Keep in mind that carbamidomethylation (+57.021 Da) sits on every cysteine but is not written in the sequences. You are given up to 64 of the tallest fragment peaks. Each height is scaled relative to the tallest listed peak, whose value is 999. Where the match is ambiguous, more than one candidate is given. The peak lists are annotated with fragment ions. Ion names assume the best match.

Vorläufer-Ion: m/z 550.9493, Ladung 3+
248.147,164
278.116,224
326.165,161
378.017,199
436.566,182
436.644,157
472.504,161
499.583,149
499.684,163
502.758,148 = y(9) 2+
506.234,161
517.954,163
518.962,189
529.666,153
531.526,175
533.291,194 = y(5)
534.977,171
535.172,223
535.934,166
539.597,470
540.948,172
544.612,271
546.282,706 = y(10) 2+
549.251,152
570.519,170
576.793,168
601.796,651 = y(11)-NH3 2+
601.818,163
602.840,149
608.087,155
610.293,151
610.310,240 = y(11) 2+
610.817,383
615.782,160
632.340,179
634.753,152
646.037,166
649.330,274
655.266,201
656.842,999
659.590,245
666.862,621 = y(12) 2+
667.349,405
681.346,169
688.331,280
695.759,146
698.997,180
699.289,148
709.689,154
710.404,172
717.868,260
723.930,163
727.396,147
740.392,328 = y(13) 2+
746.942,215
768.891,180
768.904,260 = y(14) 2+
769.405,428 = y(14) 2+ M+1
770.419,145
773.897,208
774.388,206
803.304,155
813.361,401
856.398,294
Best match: NGFIQSLKDDP[+15.9949]SVSK
Confidence: 0.50
Not ruled out: another sequence or form (0.50)
Neutral mass: 1649.826 Da

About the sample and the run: The sample was obtained from Candidatus Lokiarchaeum ossiferum. Sample details: material: formaldehyde-crosslinked cell lysate; treatment: anti-Lokiactin antibody pull-down; extract: immunoprecipitation, on-bead digest. Enzyme: trypsin. Acquired on timsTOF HT.